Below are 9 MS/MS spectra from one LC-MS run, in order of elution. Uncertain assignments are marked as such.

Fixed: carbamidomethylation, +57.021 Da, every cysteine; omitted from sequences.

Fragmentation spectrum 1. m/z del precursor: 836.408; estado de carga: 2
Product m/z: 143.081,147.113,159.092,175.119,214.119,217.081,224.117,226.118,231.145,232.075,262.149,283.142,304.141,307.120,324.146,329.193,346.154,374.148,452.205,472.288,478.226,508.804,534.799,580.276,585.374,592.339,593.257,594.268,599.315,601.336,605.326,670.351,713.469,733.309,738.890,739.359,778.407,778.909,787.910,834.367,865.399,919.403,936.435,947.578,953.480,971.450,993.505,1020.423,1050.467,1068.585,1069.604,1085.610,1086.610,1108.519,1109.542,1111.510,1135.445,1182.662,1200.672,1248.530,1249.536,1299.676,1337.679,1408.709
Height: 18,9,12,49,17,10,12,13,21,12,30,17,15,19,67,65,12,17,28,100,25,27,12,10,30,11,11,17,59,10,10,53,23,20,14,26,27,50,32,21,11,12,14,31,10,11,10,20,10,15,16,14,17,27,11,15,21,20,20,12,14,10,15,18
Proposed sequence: AAACPSS(+79.97)PHKIPLSR
Confidence in the match: 0.95
Formula: C68H115N22O23PS; Protein match: SLIT-ROBO Rho GTPase-activating protein 3 (Srgap3, Q812A2); Taxon: Mus musculus
Ions assigned: [(143.081, "b2"), (175.119, "y1"), (214.119, "b3"), (262.149, "y2"), (346.154, "a4"), (374.148, "b4"), (472.288, "y4"), (508.804, "y9-H3PO4^2+"), (585.374, "y5"), (713.469, "y6"), (947.578, "y8"), (1200.672, "y11-H3PO4")]

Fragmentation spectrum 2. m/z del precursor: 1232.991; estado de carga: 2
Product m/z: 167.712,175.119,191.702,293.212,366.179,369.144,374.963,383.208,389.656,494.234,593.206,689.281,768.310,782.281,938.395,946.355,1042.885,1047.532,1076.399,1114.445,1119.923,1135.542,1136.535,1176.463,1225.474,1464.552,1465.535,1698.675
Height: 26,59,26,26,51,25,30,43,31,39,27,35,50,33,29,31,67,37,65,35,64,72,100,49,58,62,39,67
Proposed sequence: DLHQNCPHCQVMYCSAECR
Confidence in the match: 0.90
Formula: C97H149N33O33S5; Protein match: Protein-lysine N-trimethyltransferase SMYD5 (Smyd5, Q3TYX3); Taxon: Mus musculus
Ions assigned: [(175.119, "y1"), (366.179, "b3"), (494.234, "b4"), (768.310, "b6"), (782.281, "y6"), (1076.399, "y8")]

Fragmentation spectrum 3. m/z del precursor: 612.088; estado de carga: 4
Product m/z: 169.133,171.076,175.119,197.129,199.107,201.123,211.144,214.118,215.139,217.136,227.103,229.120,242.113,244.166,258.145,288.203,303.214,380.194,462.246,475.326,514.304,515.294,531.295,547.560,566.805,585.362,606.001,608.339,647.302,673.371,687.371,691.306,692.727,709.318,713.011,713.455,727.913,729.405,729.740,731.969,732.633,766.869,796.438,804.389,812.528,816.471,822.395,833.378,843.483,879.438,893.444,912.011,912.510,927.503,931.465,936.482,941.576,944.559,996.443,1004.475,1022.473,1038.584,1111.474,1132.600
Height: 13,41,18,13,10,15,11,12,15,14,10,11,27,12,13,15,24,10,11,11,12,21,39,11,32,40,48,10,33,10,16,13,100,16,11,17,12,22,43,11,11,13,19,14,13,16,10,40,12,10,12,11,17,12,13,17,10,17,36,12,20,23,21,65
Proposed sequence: (+42.01)-AGAQPGVHALQLKPVCVSDSLKK
Confidence in the match: 0.90
Formula: C107H181N31O32S; Protein match: 1-phosphatidylinositol 4,5-bisphosphate phosphodiesterase beta-1 (Plcb1, Q9Z1B3); Taxon: Mus musculus
Ions assigned: [(171.076, "b2"), (214.118, "a3"), (242.113, "b3"), (462.246, "int. PGVHA"), (475.326, "y4"), (566.805, "y10^2+"), (608.339, "y16^3+"), (692.727, "y19^3+"), (843.483, "y15^2+"), (912.011, "y16^2+"), (912.510, "y16^2+ M+1"), (936.482, "y8"), (1038.584, "y19^2+"), (1132.600, "y10")]
Another precursor seems to contribute: ELHDVDLAEVKPLVEK (3+), giving b3 380.194, y5 585.362, b6 709.318, y6 713.455, y7 812.528, b7 822.395, b9 1022.473

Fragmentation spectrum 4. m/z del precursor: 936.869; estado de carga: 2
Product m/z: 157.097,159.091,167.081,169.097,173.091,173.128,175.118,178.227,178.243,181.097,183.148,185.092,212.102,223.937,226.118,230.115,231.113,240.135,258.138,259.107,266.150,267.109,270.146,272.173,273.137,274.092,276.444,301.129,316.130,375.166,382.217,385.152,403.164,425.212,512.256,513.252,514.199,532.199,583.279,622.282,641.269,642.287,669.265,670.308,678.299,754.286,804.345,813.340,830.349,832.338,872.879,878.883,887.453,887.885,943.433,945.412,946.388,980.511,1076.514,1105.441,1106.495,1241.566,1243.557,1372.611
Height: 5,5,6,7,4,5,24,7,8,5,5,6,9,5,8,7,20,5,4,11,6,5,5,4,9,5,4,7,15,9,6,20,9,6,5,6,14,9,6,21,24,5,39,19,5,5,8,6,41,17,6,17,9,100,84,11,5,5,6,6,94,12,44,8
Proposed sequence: (+42.01)-S(+79.97)FGSEHYLCSASSYR
Confidence in the match: 0.98
Formula: C77H110N21O30PS; Protein match: Alpha-internexin (Ina, P46660); Taxon: Mus musculus
Ions assigned: [(175.118, "y1"), (259.107, "b2-H3PO4"), (267.109, "int. EH"), (273.137, "int. HY-CO"), (301.129, "int. HY"), (316.130, "b3-H3PO4"), (403.164, "b4-H3PO4"), (425.212, "y3"), (512.256, "y4"), (532.199, "b5-H3PO4"), (583.279, "y5"), (622.282, "y10^2+"), (669.265, "b6-H3PO4"), (670.308, "y6"), (678.299, "y11-NH3^2+"), (830.349, "y7"), (832.338, "b7-H3PO4"), (887.885, "parent-H3PO4^2+"), (943.433, "y8"), (945.412, "b8-H3PO4"), (1105.441, "b9-H3PO4"), (1106.495, "y9"), (1243.557, "y10"), (1372.611, "y11")]

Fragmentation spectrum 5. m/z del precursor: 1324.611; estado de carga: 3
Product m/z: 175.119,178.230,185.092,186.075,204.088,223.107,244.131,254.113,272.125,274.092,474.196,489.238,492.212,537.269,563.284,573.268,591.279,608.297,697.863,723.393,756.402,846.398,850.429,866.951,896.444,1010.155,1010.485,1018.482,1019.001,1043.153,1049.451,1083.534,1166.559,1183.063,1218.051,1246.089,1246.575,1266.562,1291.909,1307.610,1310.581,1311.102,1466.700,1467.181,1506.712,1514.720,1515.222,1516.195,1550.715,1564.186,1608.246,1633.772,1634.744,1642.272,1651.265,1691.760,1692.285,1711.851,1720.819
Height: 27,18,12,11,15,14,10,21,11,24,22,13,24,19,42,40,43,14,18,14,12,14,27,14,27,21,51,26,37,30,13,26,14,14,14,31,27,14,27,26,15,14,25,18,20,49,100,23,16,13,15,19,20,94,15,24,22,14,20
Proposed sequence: SPSYGVPSAPPTLEGS(+79.97)AEEPFPGGGEGPRPGPSSEQLNR
Confidence in the match: 0.85
Formula: C168H256N47O63P; Protein match: Mitochondrial outer membrane protein SLC25A46 (Slc25a46, Q9CQS4); Taxon: Mus musculus
Ions assigned: [(175.119, "y1"), (185.092, "b2"), (244.131, "a3"), (254.113, "b3-H2O"), (272.125, "b3"), (474.196, "b5-H2O"), (492.212, "b5"), (563.284, "a6"), (573.268, "b6-H2O"), (591.279, "b6"), (697.863, "y13^2+"), (846.398, "b9"), (896.444, "y18^2+"), (1183.063, "y23^2+"), (1246.089, "y25-H3PO4^2+"), (1266.562, "y24^2+"), (1506.712, "y14-NH3"), (1514.720, "y30-H3PO4^2+"), (1515.222, "y30-H3PO4^2+ M+1"), (1608.246, "b34-H3PO4^2+"), (1642.272, "y33-H3PO4^2+")]

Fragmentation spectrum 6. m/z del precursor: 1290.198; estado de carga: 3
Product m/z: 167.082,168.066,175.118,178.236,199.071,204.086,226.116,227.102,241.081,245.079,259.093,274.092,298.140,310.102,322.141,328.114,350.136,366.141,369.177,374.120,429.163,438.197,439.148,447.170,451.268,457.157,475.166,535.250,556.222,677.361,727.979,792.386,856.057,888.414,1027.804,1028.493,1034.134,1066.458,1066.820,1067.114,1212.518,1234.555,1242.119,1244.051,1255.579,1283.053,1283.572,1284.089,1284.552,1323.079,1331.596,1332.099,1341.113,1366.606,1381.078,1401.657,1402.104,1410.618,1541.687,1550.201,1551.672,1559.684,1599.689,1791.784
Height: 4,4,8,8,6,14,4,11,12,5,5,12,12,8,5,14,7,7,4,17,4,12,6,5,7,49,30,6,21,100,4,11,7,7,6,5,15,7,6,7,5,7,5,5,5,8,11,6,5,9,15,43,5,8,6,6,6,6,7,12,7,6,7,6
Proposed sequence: (+42.01)-SEDTVPEAAS(+79.97)PPPS(+79.97)QGQHYFDRFSEDDPEYLR
Confidence in the match: 0.75
Alternatives: (+42.01)-SEDTVPEAAS(+79.97)PPPSQGQHYFDRFS(+79.97)EDDPEYLR (confidence 0.10)
The doubt is over which residue is modified.
Protein match: Beta-adducin (Add2, Q9QYB8); Taxon: Mus musculus
Ions assigned (top candidate): [(175.118, "y1"), (227.102, "int. PE"), (241.081, "b2-H2O"), (245.079, "int. ED"), (259.093, "b2"), (298.140, "int. PEA"), (328.114, "int. DDP"), (369.177, "int. PEAA"), (374.120, "b3"), (447.170, "a4"), (451.268, "y3"), (457.157, "b4-H2O"), (475.166, "b4"), (556.222, "b5-H2O"), (677.361, "y5"), (792.386, "y6"), (1234.555, "y20-H3PO4^2+"), (1331.596, "y22-H3PO4^2+"), (1332.099, "y22-H3PO4^2+ M+1"), (1541.687, "y12")]

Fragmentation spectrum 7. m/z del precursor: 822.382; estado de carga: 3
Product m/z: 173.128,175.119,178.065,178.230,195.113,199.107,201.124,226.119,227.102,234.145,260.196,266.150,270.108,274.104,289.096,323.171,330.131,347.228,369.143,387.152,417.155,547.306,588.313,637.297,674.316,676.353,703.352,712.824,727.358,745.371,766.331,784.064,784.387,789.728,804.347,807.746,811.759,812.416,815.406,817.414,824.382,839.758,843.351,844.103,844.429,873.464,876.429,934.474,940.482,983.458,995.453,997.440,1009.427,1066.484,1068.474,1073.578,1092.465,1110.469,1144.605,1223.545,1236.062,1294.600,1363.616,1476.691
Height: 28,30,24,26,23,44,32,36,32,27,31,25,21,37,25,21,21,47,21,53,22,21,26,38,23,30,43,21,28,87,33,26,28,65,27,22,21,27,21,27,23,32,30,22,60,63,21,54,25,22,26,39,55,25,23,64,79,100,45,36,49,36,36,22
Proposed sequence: (+42.01)-ATDGLHENETLASLKS(+79.97)EAESLK
Confidence in the match: 0.90
Formula: C100H166N27O43P; Protein match: Guanine nucleotide-binding protein subunit beta-5 (Gnb5, P62881); Taxon: Mus musculus
Ions assigned: [(173.128, "int. SL-CO"), (201.124, "int. SL"), (260.196, "y2"), (274.104, "int. TDG"), (330.131, "b3"), (347.228, "y3"), (369.143, "b4-H2O"), (387.152, "b4"), (547.306, "y5"), (637.297, "b6"), (676.353, "y6"), (745.371, "y7-H3PO4"), (766.331, "b7"), (784.387, "y14-H2O^2+"), (789.728, "parent-H3PO4^3+"), (843.351, "y7"), (873.464, "y8-H3PO4"), (934.474, "y17-H3PO4^2+"), (983.458, "y17^2+"), (995.453, "b18^2+"), (1009.427, "b9"), (1073.578, "y10-H3PO4"), (1092.465, "b10-H2O"), (1110.469, "b10"), (1144.605, "y11-H3PO4"), (1223.545, "b11"), (1294.600, "b12"), (1363.616, "b13-H2O"), (1476.691, "b14-H2O")]

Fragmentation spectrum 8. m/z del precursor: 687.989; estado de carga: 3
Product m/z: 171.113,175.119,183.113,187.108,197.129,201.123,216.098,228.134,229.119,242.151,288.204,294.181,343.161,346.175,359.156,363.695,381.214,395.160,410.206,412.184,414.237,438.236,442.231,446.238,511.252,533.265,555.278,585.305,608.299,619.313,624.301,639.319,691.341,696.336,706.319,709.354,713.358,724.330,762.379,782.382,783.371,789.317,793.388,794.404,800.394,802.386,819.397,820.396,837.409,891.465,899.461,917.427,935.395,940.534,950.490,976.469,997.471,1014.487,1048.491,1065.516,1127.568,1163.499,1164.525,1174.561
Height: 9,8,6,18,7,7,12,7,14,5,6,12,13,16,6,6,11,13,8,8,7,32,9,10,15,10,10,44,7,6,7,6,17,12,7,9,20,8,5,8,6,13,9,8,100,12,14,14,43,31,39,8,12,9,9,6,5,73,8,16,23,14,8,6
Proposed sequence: LGGDVS(+79.97)PTQIDVSQFGSFK
Confidence in the match: 0.98
Formula: C88H137N22O33P; Protein match: Microtubule-associated protein 1B (Map1b, P14873); Taxon: Mus musculus
Ions assigned: [(171.113, "b2"), (187.108, "int. VS"), (201.123, "int. ID-CO"), (216.098, "int. SQ"), (228.134, "b3"), (229.119, "int. ID"), (242.151, "int. QI"), (294.181, "y2"), (343.161, "b4"), (381.214, "y3"), (414.237, "a5"), (438.236, "y4"), (442.231, "b5"), (511.252, "b6-H3PO4"), (555.278, "int. PTQID"), (585.305, "y5"), (608.299, "b7-H3PO4"), (619.313, "y11-H2O^2+"), (696.336, "y6-NH3"), (709.354, "b8-H3PO4"), (713.358, "y6"), (782.382, "y7-H2O"), (783.371, "y7-NH3"), (789.317, "b8-H2O"), (800.394, "y7"), (837.409, "b9-H3PO4"), (899.461, "y8"), (935.395, "b9"), (950.490, "b10-H3PO4"), (997.471, "y9-NH3"), (1014.487, "y9"), (1065.516, "b11-H3PO4"), (1127.568, "y10"), (1163.499, "b11")]

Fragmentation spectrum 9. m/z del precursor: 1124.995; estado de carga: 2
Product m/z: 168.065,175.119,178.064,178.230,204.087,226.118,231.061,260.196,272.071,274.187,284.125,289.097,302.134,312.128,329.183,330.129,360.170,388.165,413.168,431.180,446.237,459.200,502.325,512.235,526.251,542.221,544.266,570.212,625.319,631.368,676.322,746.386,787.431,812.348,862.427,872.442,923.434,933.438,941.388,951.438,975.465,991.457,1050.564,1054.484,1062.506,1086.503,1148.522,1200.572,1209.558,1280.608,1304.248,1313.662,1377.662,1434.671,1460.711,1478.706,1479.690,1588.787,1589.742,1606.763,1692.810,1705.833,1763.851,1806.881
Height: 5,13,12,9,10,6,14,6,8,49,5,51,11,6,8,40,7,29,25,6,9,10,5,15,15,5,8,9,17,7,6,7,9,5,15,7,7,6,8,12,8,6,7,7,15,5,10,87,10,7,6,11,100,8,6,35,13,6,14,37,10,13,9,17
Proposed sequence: CQVAFS(+79.97)YLPQNDDELELK
Confidence in the match: 0.99
Formula: C95H146N23O36PS; Protein match: SH3 domain-containing kinase-binding protein 1 (Sh3kbp1, Q8R550); Taxon: Mus musculus
Ions assigned: [(260.196, "y2"), (272.071, "b2-NH3"), (289.097, "b2"), (360.170, "a3"), (388.165, "b3"), (446.237, "int. QVAF"), (459.200, "b4"), (502.325, "y4"), (570.212, "int. PQNDD"), (631.368, "y5"), (746.386, "y6"), (951.438, "b8-H3PO4"), (975.465, "y8"), (1086.503, "y9-NH3"), (1200.572, "y10"), (1313.662, "y11"), (1692.810, "y14-H3PO4"), (1763.851, "y15-H3PO4")]

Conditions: Source organism: Mus musculus. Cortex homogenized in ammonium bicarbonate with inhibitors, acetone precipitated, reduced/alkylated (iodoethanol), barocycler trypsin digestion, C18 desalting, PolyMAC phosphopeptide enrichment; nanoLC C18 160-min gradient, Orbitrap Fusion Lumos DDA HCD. The sample: strain: C57; material: sensorimotor cortex homogenate; treatment: alpha-synuclein preformed fibrils; time: 3 months post-injection; extract: phosphopeptide enrichment (PolyMAC). Enzymatic digestion was performed using trypsin. Peptides were fragmented with HCD and the spectra were recorded on Orbitrap Fusion Lumos.